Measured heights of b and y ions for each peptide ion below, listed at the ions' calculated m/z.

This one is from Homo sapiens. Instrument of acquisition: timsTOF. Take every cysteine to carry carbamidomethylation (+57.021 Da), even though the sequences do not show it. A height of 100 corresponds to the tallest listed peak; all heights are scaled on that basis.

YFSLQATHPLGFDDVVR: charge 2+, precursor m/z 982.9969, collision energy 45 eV
398.171		100 b3
710.351		97 b6
1017.536		65 y9
948.457		63 b8
488.283		50 y4
1154.595		50 y10

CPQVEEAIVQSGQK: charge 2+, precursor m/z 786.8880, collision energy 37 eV
646.352		100 y6
547.283		87 y5
743.303		79 b6
386.149		47 b3
485.218		43 b4
759.436		38 y7
830.473		38 y8
614.260		30 b5
1187.627		28 y11
1088.558		27 y10
959.516		27 y9

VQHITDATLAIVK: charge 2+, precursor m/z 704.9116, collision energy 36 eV
1044.630		100 y10
931.546		99 y9
478.277		93 b4
228.134		75 b2
694.352		71 b6
246.181		57 y2
365.193		55 b3
1050.558		49 b10
715.471		48 y7
979.521		45 b9
1163.642		40 b11
765.389		36 b7
1181.689		36 y11
830.498		35 y8
430.302		30 y4
866.437		18 b8
644.434		17 y6

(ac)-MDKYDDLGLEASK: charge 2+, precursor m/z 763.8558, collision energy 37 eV
810.297		100 b6
580.244		97 b4
604.330		72 y6
234.145		71 y2
434.225		70 y4
717.414		70 y7
305.182		61 y3
695.271		59 b5
417.180		56 b3
980.403		53 b8
1238.626		42 y11
1293.567		39 b11
923.382		38 b7
832.441		35 y8
1110.531		28 y10
547.309		27 y5
1222.530		26 b10
947.468		25 y9
1093.487		25 b9

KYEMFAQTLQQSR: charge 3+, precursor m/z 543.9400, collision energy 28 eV
518.268		100 y4
699.317		76 b5
860.458		45 y7
732.400		44 y6
390.210		41 y3
631.352		35 y5
620.805		35 b10(2+)
500.234		34 b8(2+)
262.151		31 y2
385.681		29 b6(2+)
366.704		27 y6(2+)
770.354		25 b6
931.496		23 y8
552.249		22 b4
999.460		15 b8
421.208		14 b3
898.413		14 b7

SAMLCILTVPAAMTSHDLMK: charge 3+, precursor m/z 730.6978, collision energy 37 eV
601.289		100 y11(2+)
1201.570		97 y11
894.446		52 y16(2+)
757.889		51 y14(2+)
814.431		49 y15(2+)
701.347		49 y13(2+)
290.117		44 b3
517.244		43 y9(2+)
1022.490		40 b19(2+)
890.447		39 b8
403.201		39 b4
831.403		38 y7
1401.687		38 y13
730.355		36 y6
789.400		33 b7
563.232		32 b5
676.316		31 b6
1104.518		31 y10
962.443		30 y8
643.323		29 y5
1228.643		29 b12
1033.480		23 y9

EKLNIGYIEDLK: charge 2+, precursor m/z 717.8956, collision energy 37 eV
258.145		100 b2
504.266		96 y4
780.414		95 y6
371.229		71 b3
260.197		56 y2
485.272		53 b4
598.356		50 b5
1288.678		49 b11
375.224		45 y3
931.525		42 b8
617.350		37 y5
1060.567		31 b9
837.435		31 y7
1177.646		31 y10
1064.562		30 y9
950.519		25 y8
1175.594		22 b10
818.441		21 b7
655.377		18 b6

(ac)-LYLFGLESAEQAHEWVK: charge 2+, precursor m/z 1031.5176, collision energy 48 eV
698.362		100 y5
749.423		100 b6
579.318		99 b4
965.498		90 b8
432.249		81 b3
1036.535		81 b9
432.261		63 y3
319.165		59 b2
1313.612		46 y11
769.399		45 y6
1483.718		45 y13
1184.569		37 y10

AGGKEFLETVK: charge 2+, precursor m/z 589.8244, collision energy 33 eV
736.424		100 y6
832.420		89 b8
590.293		81 b6
865.467		76 y7
246.181		64 y2
703.377		56 b7
347.229		54 y3
314.182		52 b4
443.225		49 b5
1107.604		49 y10
589.356		42 y5
476.271		42 y4
1050.583		38 y9
1032.536		37 b10
933.468		25 b9

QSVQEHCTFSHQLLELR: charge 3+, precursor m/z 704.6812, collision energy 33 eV
770.888		100 y12(2+)
899.439		79 y14(2+)
948.973		71 y15(2+)
702.359		69 y11(2+)
454.769		68 y7(2+)
992.489		65 y16(2+)
771.472		55 y6
216.098		53 b2
643.414		53 y5
288.203		52 y2
530.330		51 y4
735.315		50 b12(2+)
671.286		49 b11(2+)
417.246		46 y3
572.267		38 b5
912.920		37 b15(2+)
835.409		37 y13(2+)
622.343		33 y10(2+)
1142.632		31 y9
869.357		29 b7
908.531		28 y7